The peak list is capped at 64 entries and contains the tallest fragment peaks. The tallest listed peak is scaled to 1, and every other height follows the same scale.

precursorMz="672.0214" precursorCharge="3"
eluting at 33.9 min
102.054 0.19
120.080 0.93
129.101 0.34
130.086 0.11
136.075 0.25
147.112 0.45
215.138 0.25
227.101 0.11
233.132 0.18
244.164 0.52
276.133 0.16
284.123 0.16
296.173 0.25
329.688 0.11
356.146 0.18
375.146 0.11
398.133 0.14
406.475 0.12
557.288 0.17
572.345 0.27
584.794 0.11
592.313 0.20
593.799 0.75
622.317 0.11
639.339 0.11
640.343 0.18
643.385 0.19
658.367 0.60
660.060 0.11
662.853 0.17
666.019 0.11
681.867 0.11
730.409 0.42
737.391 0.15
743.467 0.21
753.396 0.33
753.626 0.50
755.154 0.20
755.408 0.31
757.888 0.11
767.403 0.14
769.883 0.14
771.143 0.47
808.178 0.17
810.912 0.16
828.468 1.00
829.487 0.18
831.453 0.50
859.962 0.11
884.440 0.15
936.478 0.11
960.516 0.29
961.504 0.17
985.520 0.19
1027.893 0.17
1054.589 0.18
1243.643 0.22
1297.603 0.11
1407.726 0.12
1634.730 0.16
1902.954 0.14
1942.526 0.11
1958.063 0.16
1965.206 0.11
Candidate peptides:
#1 [Acetyl]-PRPPPALGPEETSASAGLPK [99%]
Modified residues: acetylation on the N-terminus | Molecular formula: C89H144N24O29 | Monoisotopic mass: 2013.0531 Da | Protein match: Protein SET (SET, Q01105) | Position in protein: 16-35 | Taxon: Homo sapiens
Annotation:
102.054 → immonium E
129.101 → y1-H2O+
130.086 → y1-NH3+
147.112 → y1+
244.164 → y2+
284.123 → internal GPE
296.173 → b2+
329.688 → b6++
356.146 → internal PEE
572.345 → y6+
584.794 → y12-H2O++
592.313 → b11++
593.799 → y12++
622.317 → y13++
643.385 → y7+
658.367 → b6+
666.019 → parent-H2O+++
730.409 → y8+
828.468 → b8+
831.453 → y9+
859.962 → y18++
960.516 → y10+

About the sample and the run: Species: Homo sapiens. Peptides were produced with trypsin as the protease. Peptide fragmentation: HCD.